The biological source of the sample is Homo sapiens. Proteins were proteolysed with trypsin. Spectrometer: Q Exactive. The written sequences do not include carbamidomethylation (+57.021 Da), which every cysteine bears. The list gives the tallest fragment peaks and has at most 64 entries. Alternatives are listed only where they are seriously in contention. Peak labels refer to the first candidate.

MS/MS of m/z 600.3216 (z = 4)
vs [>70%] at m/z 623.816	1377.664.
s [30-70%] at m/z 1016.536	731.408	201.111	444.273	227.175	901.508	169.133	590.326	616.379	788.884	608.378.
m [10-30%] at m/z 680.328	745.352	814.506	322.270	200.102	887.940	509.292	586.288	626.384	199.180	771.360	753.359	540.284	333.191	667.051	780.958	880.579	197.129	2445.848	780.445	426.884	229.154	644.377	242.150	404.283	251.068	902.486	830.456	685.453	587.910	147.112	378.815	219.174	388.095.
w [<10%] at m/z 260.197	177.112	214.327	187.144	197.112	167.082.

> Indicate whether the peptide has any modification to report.
No, none.

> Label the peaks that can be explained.
147.112 = y(1) +K; 260.197 = y(2) +L; 616.379 = y(5) +AER; 731.408 = y(6) +D; 901.508 = y(8) +AV; 1016.536 = y(9) +D; 623.816 = y(11)^2 +TE; 1377.664 = y(12) +M; 753.359 = y(13)^2 +Q; 788.884 = y(14)^2 +A; 227.175 = b(2) +IL; 626.384 = b(6); 680.328 = y(12)-18^2; 608.378 = b(6)-18; 199.180 = a(2); 169.133 = internal-PV-28; 197.129 = internal-PV; 200.102 = internal-AQ; 242.150 = internal-LQ

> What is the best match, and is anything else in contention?
ILLQGTPVAQMTEDAVDAERLK [confident, 99%]

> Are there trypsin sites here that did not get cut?
The chain stayed uncut after R20, which makes 1.

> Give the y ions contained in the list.
y1, y2, y5, y6, y8, y9, y11, y12, y13 and y14.

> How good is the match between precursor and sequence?
The m/z calculates to 600.3216, so the error is 0.0 ppm.